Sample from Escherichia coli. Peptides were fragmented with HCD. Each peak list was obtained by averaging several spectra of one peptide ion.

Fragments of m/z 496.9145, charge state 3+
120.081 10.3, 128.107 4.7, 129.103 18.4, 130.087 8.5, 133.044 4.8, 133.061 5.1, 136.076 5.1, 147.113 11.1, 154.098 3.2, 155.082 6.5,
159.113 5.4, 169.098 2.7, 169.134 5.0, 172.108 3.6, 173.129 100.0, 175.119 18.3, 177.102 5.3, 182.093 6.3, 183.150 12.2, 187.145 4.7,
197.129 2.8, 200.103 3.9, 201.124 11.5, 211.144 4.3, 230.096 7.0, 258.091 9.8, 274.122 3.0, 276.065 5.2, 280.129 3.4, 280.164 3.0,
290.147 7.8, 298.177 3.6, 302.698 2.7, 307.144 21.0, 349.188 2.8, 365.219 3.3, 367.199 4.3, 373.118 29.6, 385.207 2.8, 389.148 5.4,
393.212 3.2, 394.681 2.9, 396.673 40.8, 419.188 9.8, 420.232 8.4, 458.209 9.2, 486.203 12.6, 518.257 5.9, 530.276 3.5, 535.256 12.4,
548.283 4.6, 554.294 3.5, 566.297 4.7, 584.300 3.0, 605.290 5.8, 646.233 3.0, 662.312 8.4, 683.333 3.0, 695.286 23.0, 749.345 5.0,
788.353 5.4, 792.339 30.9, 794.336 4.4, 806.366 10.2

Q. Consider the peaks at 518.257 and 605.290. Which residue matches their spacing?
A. The observed gap, 87.033, agrees with the residue mass of serine (S), 87.032.

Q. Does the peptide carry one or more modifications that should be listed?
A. None to report.

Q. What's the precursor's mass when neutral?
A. That works out to 1487.722 Da: (m/z − 1.00728) × 3.

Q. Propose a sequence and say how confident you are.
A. QAPISSVGSGSVEDR - 99%

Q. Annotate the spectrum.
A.
  175.119 y1
  290.147 y2
  419.188 y3
  518.257 y4
  605.290 y5
  662.312 y6
  749.345 y7
  806.366 y8
  200.103 b2
  584.300 b6
  788.353 y8-H2O
  394.681 y8-H2O²⁺
  182.093 b2-H2O
  280.129 b3-NH3
  393.212 b4-NH3
  566.297 b6-H2O
  172.108 a2

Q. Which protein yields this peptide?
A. Cell division coordinator CpoB (cpoB, P45955), residues 27 to 41.

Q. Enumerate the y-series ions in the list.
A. y1, y2, y3, y4, y5, y6, y7 and y8.

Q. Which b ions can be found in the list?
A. b2 and b6.